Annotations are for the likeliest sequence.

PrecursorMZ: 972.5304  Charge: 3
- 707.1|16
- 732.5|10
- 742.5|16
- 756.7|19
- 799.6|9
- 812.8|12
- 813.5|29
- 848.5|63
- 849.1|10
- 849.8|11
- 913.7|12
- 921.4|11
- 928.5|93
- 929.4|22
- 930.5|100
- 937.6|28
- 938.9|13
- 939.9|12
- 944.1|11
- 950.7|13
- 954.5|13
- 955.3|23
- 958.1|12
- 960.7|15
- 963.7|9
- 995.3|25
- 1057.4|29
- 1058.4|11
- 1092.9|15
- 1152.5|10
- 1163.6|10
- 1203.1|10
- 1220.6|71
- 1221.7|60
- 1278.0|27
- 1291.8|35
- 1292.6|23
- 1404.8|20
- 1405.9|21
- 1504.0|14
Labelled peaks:
707.1 → b12++
732.5 → y7
756.7 → b13++
848.5 → b15++
928.5 → y9
929.4 → y9 M+1
930.5 → b16++
1057.4 → y10
1058.4 → y10 M+1
1092.9 → b19++
1152.5 → y20++
1220.6 → y11
1221.7 → y11 M+1
1278.0 → b22++
1291.8 → y12
1292.6 → y12 M+1
1404.8 → y13
1405.9 → y13 M+1
1504.0 → y14
Peptide matches:
- VIADNVKDWSK(cam)VVLAYEPVWAIGTGK (prob. 15%)
- VIADNVK(cam)DWSKVVLAYEPVWAIGTGK (prob. 10%)
Too few site-determining ions to place the modification firmly.

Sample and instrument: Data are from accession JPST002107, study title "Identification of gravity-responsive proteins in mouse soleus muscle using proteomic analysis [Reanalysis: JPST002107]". In terms of species, the sample is from Mus musculus. Proteolytic enzyme: trypsin. Instrument: LTQ Orbitrap Elite (fragmentation by CID). The fragment scans are low resolution (about ±0.5 m/z).